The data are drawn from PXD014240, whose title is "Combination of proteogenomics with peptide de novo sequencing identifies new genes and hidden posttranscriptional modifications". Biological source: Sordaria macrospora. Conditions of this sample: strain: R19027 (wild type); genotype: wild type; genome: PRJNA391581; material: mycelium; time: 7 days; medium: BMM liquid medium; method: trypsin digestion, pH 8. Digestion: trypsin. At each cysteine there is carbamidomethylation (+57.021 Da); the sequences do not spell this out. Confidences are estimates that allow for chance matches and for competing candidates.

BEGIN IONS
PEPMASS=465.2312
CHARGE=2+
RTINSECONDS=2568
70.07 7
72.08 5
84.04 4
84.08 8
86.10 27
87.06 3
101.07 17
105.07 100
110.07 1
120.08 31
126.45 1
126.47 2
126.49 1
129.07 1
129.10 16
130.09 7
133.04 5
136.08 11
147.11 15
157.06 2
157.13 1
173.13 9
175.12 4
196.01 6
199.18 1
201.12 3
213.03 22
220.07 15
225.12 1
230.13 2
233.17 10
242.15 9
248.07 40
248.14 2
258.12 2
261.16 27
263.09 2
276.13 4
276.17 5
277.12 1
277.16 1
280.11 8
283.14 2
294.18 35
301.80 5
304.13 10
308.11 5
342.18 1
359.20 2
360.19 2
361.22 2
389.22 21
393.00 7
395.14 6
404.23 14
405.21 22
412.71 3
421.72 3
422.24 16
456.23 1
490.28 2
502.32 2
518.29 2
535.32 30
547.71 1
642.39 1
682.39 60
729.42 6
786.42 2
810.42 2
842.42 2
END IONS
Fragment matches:
* 682.39 = y(5)
* 248.07 = b(2)
* 294.18 = y(2)
* 120.08 = imm. F
* 535.32 = y(4)
* 261.16 = int. FL
* 86.10 = imm. L/I
* 405.21 = y(3)-NH3
* 389.22 = int. FLQ
* 101.07 = imm. Q
* 422.24 = y(3)
* 129.10 = y(1)-H2O
* 220.07 = a(2)
* 147.11 = y(1)
* 404.23 = y(3)-H2O
* 233.17 = int. FL-CO
* 242.15 = int. LQ
* 280.11 = int. CF-CO
* 84.08 = imm. K-NH3
* 130.09 = y(1)-NH3
* 395.14 = b(3)
* 276.17 = y(2)-H2O
* 133.04 = imm. C(cam)
* 308.11 = int. CF
* 84.04 = imm. Q-NH3
* 276.13 = int. QF
* 421.72 = y(6) 2+
* 248.14 = int. QF-CO
* 842.42 = y(6)
* 518.29 = y(4)-NH3
* 277.16 = y(2)-NH3
Best candidate: SCFLQFK (prob. 99%)
PTMs: only the fixed ones
Chemical formula: C43H64N10O11S
Backbone bonds with an ion: 6 of 6
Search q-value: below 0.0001
Protein: Peptide hydrolase (SMACR_04453, A0A8S9A121)